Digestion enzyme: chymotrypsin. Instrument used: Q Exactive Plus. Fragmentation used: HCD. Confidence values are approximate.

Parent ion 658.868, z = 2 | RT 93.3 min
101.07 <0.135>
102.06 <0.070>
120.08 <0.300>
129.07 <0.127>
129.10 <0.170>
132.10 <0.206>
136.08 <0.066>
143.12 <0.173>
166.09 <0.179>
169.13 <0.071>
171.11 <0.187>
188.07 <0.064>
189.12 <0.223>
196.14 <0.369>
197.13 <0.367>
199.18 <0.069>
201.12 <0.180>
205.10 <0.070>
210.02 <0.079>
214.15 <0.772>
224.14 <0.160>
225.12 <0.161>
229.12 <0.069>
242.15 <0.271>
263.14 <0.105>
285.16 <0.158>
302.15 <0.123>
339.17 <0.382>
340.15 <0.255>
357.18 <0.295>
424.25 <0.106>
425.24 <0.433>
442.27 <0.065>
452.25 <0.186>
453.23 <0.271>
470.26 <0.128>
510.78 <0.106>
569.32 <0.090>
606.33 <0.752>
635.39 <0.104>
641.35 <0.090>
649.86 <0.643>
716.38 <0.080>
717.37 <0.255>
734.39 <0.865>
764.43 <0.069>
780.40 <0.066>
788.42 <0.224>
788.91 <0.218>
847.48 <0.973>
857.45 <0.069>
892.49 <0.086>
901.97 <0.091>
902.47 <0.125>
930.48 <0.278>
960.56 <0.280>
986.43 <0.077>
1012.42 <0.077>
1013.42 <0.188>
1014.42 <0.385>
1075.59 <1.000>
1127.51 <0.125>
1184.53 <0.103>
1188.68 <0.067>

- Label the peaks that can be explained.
  a1 = 101.07 | F immonium = 120.08 | y1 = 166.09 | internal ID-CO = 201.12 | a2 = 214.15 | b2-H2O = 224.14 | b2-NH3 = 225.12 | internal ID = 229.12 | b2 = 242.15 | b3-H2O = 339.17 | b3-NH3 = 340.15 | b3 = 357.18 | a4 = 442.27 | b4-H2O = 452.25 | b4-NH3 = 453.23 | b4 = 470.26 | b9-H2O++ = 510.78 | y5 = 606.33 | p-H2O++ = 649.86 | y6-NH3 = 717.37 | y6 = 734.39 | y7 = 847.48 | y8 = 960.56 | y9 = 1075.59 | y10 = 1188.68

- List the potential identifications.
    QIDIIQGNRLF | 0.99

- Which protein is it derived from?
  DmX-like protein 2 (DMXL2, Q8TDJ6), residues 2999 to 3009.